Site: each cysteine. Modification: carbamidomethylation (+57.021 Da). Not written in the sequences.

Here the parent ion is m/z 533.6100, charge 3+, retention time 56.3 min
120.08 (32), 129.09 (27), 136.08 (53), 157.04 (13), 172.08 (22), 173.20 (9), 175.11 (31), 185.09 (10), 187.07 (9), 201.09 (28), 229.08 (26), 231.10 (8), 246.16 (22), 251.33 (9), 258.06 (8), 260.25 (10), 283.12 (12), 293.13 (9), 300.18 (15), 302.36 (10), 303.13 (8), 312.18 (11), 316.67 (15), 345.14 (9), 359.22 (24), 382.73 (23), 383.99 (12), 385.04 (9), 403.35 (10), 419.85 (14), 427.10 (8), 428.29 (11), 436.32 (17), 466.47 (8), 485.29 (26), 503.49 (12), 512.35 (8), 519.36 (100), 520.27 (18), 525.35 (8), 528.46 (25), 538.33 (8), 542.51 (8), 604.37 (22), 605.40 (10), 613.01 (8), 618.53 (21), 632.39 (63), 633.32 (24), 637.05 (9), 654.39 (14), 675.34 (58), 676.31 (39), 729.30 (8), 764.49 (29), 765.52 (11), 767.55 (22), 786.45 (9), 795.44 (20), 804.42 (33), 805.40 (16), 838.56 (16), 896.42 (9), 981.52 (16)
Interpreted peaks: y1 (175.11), y2 (246.16), y3 (359.22), y4 (519.36), y4 2+ (260.25), y6 (675.34), y7 (804.42), b4 (485.29), b5 (632.39), b5 2+ (316.67), b6 (795.44), b8 (981.52), a5 (604.37), F immonium (120.08), Y immonium (136.08), y4 M+1 (520.27), b5 M+1 (633.32), y7 M+1 (805.40)
Best hit: TRVQFYEGVCIAR (99%)
Modified residues: only the fixed ones
Molecular formula: C70H111N21O20S
Precursor error: +2.9 ppm
Matched intensity: 48%
Cleavages seen: 9 of 12
Source protein: Large ribosomal subunit protein bL19 (rplS, A0A147J6A2)
Measured neutral mass: 1597.808 Da

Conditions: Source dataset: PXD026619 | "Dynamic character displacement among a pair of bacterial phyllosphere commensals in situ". Organisms in this study: Rhizobium sp. Leaf68 and Sphingomonas sp. Leaf257. Digestion of the proteins employed trypsin. Fragmentation was carried out by HCD, with Orbitrap Fusion as the instrument. Fragments were measured at unit resolution, so match them within 0.5 m/z.